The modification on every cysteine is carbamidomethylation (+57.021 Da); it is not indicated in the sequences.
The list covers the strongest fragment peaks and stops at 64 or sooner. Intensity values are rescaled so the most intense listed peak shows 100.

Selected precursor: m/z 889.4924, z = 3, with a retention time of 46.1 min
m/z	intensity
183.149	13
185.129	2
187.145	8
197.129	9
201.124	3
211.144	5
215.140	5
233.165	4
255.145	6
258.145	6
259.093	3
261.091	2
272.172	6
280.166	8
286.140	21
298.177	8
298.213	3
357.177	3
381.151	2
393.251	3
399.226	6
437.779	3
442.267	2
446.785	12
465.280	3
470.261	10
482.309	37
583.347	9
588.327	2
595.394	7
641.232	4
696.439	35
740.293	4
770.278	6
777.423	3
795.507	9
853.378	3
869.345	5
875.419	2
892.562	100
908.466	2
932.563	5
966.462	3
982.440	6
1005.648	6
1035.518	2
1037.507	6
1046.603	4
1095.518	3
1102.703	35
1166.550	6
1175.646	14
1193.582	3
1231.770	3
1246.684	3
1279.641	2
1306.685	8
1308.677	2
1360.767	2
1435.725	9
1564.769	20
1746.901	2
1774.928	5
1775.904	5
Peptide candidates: {"DGLIALIVHNEMEEPLPVTIPLPR": "very strong"}
Calculated mass: 2665.4513 Da
Precursor mass error: +1.5 ppm
Explained intensity: 84%
Cleavages seen: 18 of 23
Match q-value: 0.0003
Order not shown by the fragments: D1-L3, P17-T19, P21-L22
Explained peaks:
ion	m/z
y2	272.172
y4	482.309
y5	595.394
y8	892.562
y8(2+)	446.785
y9	1005.648
y10	1102.703
b3	286.140
b4	399.226
b5	470.261
b6	583.347
b7	696.439
b8	795.507
b9	932.563
b10	1046.603
b11	1175.646
b11(2+)	588.327
b12	1306.685
b13	1435.725
b14	1564.769
b16	1774.928
b23(2+)	1246.684
y2-17	255.145
y4-17	465.280
y8-18(2+)	437.779
a3	258.145
a5	442.267
PL-28 internal	183.149
IA internal	185.129
TI-28 internal	187.145
PV internal	197.129
VT internal	201.124
PL internal	211.144
TI internal	215.140
EE internal	259.093
EM internal	261.091
PVT-18 internal	280.166
PVT internal	298.177
LIA internal	298.213
HNE internal	381.151

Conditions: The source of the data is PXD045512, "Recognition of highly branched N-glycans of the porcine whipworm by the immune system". Sample: Trichuris suis. Digestion: trypsin. Spectra from Q Exactive.